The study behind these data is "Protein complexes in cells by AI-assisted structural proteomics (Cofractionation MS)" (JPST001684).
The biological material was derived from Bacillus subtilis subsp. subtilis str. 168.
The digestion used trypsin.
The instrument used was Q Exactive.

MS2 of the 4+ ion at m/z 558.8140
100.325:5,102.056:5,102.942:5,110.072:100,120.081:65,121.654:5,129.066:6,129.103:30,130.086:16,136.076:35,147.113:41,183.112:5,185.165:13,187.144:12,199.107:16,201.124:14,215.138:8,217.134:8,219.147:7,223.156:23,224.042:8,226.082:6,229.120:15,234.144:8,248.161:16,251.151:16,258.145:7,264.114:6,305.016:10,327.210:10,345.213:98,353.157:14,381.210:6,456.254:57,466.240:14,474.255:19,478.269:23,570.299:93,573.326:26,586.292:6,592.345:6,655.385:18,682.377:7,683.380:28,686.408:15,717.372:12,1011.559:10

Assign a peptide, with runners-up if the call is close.
RGLENLLSQHIDGLIVEPTK
Confidence: 99%
Alternatives: n/a

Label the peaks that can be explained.
102.056 = imm E; 110.072 = imm H; 129.103 = y1-H2O; 130.086 = y1-NH3; 147.113 = y1; 183.112 = LS-H2O internal; 199.107 = PT internal; 201.124 = LS internal; 223.156 = HI-CO internal; 229.120 = y4-NH3 2+; 248.161 = y2; 251.151 = HI internal; 327.210 = b3; 345.213 = y3; 353.157 = SQH internal; 456.254 = b4; 466.240 = LSQH internal; 474.255 = y4; 570.299 = b5; 573.326 = y5; 655.385 = a6; 683.380 = b6; 686.408 = y6; 717.372 = b13 2+; 1011.559 = b9